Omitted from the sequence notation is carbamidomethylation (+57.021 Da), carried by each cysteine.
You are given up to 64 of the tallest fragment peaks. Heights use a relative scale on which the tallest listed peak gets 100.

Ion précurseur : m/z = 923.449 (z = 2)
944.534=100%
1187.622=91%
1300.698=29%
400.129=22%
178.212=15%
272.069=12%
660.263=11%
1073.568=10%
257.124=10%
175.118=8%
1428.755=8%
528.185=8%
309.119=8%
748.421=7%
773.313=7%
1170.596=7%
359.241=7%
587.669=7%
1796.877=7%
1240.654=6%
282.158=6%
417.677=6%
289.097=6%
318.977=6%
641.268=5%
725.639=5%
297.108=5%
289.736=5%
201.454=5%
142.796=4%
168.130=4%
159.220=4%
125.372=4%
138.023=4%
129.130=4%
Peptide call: ECQQLNEPVNQFALR
Confidence: 0.99
Runners-up: none close
PTMs: only the fixed ones
Formula: C78H124N24O26S
Cleavages seen: 8 of 14
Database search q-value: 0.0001
Protein: Uncharacterized protein LOC113507701 (LOC113507701, A0A7E5X188)
Taxon: Trichoplusia ni
Residues the ladder does not order: E1-Q3, P8-V9, N10-F12, A13-L14
Explained peaks: y1 = 175.118 | int QQ = 257.124 | b2-H2O = 272.069 | int CQ = 289.097 | y3 = 359.241 | b3-H2O = 400.129 | b4-H2O = 528.185 | b5-H2O = 641.268 | y6 = 748.421 | b6 = 773.313 | y8 = 944.534 | y9 = 1073.568 | y10-NH3 = 1170.596 | y10 = 1187.622 | y11 = 1300.698 | y12 = 1428.755

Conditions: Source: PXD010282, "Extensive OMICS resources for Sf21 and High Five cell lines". The study's record names Spodoptera frugiperda and Trichoplusia ni. Experimental condition: strain: High Five; material: cells; extract: tryptic peptides, high pH reversed-phase prefractionated; method: MaxQuant Andromeda peak list, HCD FTMS. Protease: trypsin. Processing: isotope clusters collapsed and converted to charge 1; other peaks left as measured.